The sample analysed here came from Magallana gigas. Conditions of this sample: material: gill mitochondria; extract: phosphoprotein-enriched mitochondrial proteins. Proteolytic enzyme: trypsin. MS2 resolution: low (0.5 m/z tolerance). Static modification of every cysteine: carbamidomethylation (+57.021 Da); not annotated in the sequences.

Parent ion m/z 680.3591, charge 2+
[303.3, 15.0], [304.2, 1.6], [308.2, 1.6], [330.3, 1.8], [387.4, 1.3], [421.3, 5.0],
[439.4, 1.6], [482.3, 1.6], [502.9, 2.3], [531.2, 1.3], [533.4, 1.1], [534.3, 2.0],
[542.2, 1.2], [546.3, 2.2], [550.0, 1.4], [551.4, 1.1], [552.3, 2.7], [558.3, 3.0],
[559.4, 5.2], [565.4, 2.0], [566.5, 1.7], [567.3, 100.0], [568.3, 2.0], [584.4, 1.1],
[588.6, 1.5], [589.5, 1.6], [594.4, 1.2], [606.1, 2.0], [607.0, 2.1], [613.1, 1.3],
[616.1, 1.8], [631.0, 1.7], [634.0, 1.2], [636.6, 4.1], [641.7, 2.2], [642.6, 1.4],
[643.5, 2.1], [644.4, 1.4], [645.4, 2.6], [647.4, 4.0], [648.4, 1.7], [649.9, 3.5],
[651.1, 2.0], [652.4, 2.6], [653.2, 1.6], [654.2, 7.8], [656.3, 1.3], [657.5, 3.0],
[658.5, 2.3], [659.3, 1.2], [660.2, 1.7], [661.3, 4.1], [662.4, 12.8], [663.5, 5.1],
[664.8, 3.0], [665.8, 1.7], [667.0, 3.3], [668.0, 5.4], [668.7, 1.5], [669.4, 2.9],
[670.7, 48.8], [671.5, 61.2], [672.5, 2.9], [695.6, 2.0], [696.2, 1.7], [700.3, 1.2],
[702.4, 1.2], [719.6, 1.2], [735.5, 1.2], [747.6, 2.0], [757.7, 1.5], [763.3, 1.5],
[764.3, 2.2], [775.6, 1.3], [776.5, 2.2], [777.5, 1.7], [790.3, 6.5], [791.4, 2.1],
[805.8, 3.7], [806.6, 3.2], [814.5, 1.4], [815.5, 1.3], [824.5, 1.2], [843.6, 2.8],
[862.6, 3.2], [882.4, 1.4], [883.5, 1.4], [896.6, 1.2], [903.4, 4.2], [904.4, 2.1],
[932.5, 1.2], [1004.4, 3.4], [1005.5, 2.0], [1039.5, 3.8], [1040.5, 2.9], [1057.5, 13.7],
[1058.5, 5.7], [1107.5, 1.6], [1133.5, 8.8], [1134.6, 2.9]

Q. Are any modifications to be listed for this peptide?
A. No, there is none to report.

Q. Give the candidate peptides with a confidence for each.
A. ELLTLDEKDQR, 99%

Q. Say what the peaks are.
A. precursor-H2O++ (671.5), y2 (303.3), b9 (1057.5), y6 (790.3), b9 isotope (1058.5), y7 (903.4), b9-H2O (1039.5), y8 (1004.4), b5-H2O (552.3), y4 (546.3), y7 isotope (904.4), y6 isotope (791.4), y8 isotope (1005.5)

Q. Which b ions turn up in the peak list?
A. b9.

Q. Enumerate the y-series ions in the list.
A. y2, y4, y6, y7 and y8.